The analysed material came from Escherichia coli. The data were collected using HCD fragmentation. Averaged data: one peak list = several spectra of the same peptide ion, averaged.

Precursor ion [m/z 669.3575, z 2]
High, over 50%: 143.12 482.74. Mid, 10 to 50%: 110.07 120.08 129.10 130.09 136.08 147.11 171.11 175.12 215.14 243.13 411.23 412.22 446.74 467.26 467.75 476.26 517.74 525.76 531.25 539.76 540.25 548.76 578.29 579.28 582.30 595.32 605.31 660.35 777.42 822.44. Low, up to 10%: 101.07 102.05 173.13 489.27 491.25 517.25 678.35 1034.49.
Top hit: GITDILVVDNLK and a potassium ion in place of a proton (+37.956 Da), position not fixed by the fragments
Certainty: probable
Other possibilities: n/a
Species: Escherichia coli
Interpreted peaks: y1-H2O at 129.10; y1-NH3 at 130.09; a2 at 143.12; y1 at 147.11; b2 at 171.11; y7-NH3++ at 411.23; y8-H2O++ at 467.26; y8-NH3++ at 467.75; y8++ at 476.26; parent-H2O++ at 660.35